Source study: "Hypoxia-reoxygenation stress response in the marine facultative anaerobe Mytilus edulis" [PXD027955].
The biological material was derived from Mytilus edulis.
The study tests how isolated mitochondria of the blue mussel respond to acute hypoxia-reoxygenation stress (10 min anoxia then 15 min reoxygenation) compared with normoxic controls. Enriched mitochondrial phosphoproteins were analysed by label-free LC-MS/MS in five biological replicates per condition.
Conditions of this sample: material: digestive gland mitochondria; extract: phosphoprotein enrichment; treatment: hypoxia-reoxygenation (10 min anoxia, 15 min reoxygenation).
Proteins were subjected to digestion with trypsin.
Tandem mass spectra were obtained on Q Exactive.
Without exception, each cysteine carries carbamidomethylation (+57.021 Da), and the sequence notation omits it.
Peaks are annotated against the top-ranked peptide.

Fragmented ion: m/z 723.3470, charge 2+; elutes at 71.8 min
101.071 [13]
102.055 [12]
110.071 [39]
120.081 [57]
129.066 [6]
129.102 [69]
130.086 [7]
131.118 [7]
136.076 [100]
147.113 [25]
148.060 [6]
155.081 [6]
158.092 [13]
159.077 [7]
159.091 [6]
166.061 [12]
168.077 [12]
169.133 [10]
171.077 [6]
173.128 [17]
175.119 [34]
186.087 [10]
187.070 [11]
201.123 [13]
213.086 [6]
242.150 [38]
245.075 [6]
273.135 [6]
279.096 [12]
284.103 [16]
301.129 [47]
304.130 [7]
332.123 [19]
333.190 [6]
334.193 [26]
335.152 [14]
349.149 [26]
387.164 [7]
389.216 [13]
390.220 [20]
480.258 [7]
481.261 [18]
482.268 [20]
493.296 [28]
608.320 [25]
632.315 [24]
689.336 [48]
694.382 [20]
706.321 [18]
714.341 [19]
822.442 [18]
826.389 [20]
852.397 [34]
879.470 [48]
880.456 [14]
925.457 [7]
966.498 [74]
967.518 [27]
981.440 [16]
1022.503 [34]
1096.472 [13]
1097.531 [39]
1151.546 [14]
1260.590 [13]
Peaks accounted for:
ion	m/z
y1	175.119
y6	694.382
y8	822.442
y9	879.470
y10	966.498
y11	1097.531
y12	1260.590
b2	186.087
b3	349.149
b2-H2O	168.077
b3-NH3	332.123
a1	101.071
a2	158.092
precursor-H2O++	714.341
Y immonium	136.076
Suggested sequence: QGYMSGGAGYVISR
Certainty: 0.99
PTMs: none; Molecular formula: C62H96N18O20S; Monoisotopic mass: 1444.6769 Da; Error: +1.8 ppm; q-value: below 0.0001; From protein: N-acetylgalactosaminide beta-1,3-galactosyltransferase (MEDL_21436, A0A8S3RK95); Location: 55-68; Species: Mytilus edulis; Observed mass: 1444.679 Da; Stretches of unproven order: Q1-G2, G7-A8, G9-S13
Likely co-fragmented peptide: ADYDEYGPSICR (2+, m/z 723.31): b2 187.070, y5 632.315, y6 689.336, y7 852.397, y8 981.440, y9 1096.472